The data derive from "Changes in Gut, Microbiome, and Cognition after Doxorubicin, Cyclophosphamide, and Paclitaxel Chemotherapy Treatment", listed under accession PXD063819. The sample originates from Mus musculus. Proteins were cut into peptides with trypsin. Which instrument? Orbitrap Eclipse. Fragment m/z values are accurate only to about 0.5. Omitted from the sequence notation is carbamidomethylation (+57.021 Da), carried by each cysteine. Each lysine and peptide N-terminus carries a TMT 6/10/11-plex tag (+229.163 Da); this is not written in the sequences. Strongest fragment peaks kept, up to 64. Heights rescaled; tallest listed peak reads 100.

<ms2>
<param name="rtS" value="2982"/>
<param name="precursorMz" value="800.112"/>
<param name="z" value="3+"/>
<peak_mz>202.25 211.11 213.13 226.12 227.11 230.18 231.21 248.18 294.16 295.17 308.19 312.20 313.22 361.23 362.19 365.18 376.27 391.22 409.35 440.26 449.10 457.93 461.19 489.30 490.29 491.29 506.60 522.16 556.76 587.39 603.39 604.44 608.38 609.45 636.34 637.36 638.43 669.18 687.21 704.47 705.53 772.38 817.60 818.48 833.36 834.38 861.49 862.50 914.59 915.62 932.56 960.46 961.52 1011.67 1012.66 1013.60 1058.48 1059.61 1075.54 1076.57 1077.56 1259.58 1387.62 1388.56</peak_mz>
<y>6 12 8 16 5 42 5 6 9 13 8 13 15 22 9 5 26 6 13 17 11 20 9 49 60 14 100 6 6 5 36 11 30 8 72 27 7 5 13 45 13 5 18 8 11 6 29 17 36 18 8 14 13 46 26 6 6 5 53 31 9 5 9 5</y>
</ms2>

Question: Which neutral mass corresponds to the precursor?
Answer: 2397.314 Da. Working: subtract the proton mass 1.00728 from the m/z, then multiply by 3.

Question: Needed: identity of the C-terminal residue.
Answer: It is lysine (K).

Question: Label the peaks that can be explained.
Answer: 376.27 is y(1) +K, 490.29 is y(2) +N, 603.39 is y(3) +I, 704.47 is y(4) +T, 817.60 is y(5) +L, 409.35 is y(5)^2, 914.59 is y(6) +P, 457.93 is y(6)^2, 1011.67 is y(7) +P, 506.60 is y(7)^2, 833.36 is y(13)^2, 361.23 is b(1) +M, 489.30 is b(2) +Q, 636.34 is b(3) +F, 861.49 is b(5) +PQ, 960.46 is b(6) +V, 1075.54 is b(7) +D, 1259.58 is b(9) +PS, 1387.62 is b(10) +Q, 1058.48 is b(7)-17, 461.19 is a(2), 608.38 is a(3), 932.56 is a(6), 491.29 is y(2) isotope, 604.44 is y(3) isotope, 637.36 is b(3) isotope, 705.53 is y(4) isotope, 818.48 is y(5) isotope, 862.50 is b(5) isotope, 915.62 is y(6) isotope, 1012.66 is y(7) isotope, 1059.61 is b(7)-17 isotope, 1076.57 is b(7) isotope, 1388.56 is b(10) isotope

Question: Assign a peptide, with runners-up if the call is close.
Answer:
* MQFPQVDPSQPPLTINK, probability 99%

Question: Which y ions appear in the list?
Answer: y1, y2, y3, y4, y5, y6, y7 and y13.

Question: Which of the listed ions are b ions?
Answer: b1, b2, b3, b5, b6, b7, b9 and b10.

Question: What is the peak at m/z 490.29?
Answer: m/z 490.29, ion y(2), the last 2 residues (NK), charge 1+.